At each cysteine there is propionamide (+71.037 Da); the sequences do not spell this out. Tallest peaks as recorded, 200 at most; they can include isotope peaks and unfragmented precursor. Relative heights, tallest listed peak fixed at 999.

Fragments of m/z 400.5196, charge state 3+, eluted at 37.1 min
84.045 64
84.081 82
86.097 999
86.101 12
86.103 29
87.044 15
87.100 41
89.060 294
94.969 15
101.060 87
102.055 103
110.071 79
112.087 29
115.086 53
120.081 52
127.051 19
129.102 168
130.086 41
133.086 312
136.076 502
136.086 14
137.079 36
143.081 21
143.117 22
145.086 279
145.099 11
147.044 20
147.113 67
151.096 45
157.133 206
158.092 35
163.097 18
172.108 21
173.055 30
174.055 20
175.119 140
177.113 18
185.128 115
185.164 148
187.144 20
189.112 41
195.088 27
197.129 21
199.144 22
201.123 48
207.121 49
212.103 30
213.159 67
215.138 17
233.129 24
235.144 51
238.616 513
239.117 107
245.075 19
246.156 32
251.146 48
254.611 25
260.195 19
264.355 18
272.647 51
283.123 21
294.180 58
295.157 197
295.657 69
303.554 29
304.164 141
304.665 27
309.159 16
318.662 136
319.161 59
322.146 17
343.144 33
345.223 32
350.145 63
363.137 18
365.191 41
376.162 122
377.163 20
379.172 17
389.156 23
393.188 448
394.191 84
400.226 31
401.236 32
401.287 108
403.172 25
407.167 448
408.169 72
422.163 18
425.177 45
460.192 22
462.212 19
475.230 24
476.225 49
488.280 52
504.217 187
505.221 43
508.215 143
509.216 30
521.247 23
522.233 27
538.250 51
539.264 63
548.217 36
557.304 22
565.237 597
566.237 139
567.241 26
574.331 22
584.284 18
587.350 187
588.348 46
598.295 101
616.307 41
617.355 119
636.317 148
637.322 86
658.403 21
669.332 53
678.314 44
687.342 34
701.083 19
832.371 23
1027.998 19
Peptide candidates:
#1 ETHGPLGDW(diox)R (confidence 0.90)
PTMs: dioxidation on W9
Molecular formula: C51H74N16O18
Calculated mass: 1198.5367 Da
Matched intensity: 39%
Cleavages seen: 6 of 9
Source protein: Delta-1-pyrroline-5-carboxylate dehydrogenase, mitochondrial (ALDH4A1, A7YWE4)
Fragment ions: 84.05 imm E-H2O, 86.10 imm L/I, 102.06 a1, 110.07 imm H, 112.09 imm R-NH3, 158.09 y1-NH3, 175.12 y1, 254.61 y3²⁺, 283.12 y4²⁺, 309.16 b6-H2O²⁺, 350.15 b3-H2O, 376.16 y2-NH3, 377.16 y2-NH3 isotope, 393.19 y2, 394.19 y2 isotope, 407.17 b4-H2O, 408.17 b4-H2O isotope, 425.18 b4, 476.23 y8-H2O²⁺, 504.22 b5-H2O, 505.22 b5-H2O isotope, 508.22 y3, 509.22 y3 isotope, 522.23 b5, 565.24 y4, 566.24 y4 isotope, 567.24 y4 2nd isotope, 678.31 y5

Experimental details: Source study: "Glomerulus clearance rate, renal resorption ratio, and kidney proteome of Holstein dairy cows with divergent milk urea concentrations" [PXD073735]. Organism of origin: Bos taurus. Recorded for this sample: strain: German Holstein; material: kidney cortex and medulla; medium: total mixed ration, 15% crude protein. The proteins had been digested by trypsin. The instrument used was Q Exactive HF.